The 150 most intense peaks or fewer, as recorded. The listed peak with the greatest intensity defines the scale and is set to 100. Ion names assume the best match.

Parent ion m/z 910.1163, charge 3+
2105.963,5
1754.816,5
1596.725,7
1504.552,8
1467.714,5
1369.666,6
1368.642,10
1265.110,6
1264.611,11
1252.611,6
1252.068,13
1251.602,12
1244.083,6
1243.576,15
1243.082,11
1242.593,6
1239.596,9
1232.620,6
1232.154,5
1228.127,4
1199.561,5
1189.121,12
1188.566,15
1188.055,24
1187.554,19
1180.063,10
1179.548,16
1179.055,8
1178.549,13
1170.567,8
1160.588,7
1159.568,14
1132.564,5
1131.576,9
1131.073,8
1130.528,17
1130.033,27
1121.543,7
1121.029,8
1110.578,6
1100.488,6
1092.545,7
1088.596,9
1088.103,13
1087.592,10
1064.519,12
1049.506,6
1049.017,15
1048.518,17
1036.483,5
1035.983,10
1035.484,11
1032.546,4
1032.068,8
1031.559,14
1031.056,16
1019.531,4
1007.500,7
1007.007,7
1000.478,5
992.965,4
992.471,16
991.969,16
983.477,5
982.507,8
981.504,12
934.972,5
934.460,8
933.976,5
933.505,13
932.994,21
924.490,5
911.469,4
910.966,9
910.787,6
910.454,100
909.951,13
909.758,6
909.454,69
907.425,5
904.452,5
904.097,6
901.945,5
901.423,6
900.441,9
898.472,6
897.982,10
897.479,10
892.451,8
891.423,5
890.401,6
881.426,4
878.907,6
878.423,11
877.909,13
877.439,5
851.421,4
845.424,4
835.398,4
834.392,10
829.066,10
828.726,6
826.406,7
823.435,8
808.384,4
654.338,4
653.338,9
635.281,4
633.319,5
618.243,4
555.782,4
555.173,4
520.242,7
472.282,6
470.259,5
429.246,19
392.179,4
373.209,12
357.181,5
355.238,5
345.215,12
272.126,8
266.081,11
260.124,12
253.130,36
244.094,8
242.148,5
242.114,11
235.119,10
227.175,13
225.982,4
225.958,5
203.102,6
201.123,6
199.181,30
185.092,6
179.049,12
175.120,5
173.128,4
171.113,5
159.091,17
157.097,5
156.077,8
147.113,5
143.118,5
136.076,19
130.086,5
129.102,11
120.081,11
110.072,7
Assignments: [(199.181, "a2"), (1130.033, "y21²⁺"), (1188.055, "y22²⁺ M+1"), (429.246, "y4"), (136.076, "immonium Y"), (1187.554, "y22²⁺"), (1130.528, "y21²⁺ M+1"), (1048.518, "y20²⁺"), (992.471, "y19²⁺ M+1"), (991.969, "y19²⁺"), (1179.548, "y22-H2O²⁺ M+2"), (1049.017, "y20²⁺ M+1"), (1188.566, "y22²⁺ M+2"), (1243.576, "y23-NH3²⁺ M+1"), (1178.549, "y22-H2O²⁺"), (227.175, "b2"), (877.909, "y17²⁺"), (1251.602, "y23²⁺"), (981.504, "y10"), (129.102, "y1-H2O"), (1243.082, "y23-NH3²⁺"), (1368.642, "y13"), (834.392, "y16²⁺"), (653.338, "y6"), (1239.596, "y12"), (1179.055, "y22-H2O²⁺ M+1"), (1121.029, "y21-H2O²⁺"), (982.507, "y10 M+1"), (934.460, "y18²⁺"), (823.435, "y8"), (1092.545, "y11-H2O"), (110.072, "immonium H"), (520.242, "internal LQDY"), (1596.725, "y15"), (904.097, "precursor-H2O³⁺"), (1242.593, "y23-H2O²⁺"), (1244.083, "y23-NH3²⁺ M+2"), (355.238, "b3"), (470.259, "b4"), (1467.714, "y14"), (904.452, "precursor-NH3³⁺"), (1754.816, "y17"), (924.490, "y9"), (633.319, "b5"), (147.113, "y1"), (130.086, "y1-NH3"), (555.782, "y11²⁺"), (654.338, "y6 M+1"), (392.179, "internal DYL"), (992.965, "y19²⁺ M+2")]
Best hit: ILQDYLDLSAEVEEEGTGISHPQGK, high, 99%
Modifications: none
Explained intensity: 36%
Order taken from the database: G18-I19, S20-H21, P22-G24

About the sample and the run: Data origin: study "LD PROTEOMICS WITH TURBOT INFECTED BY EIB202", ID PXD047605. Taxon: Scophthalmus maximus. Experimental condition: material: liver lipid droplets; time: 48 hours post-injection; treatment: PBS injection (control). The digestion used trypsin. Acquisition: HCD on Q Exactive HF.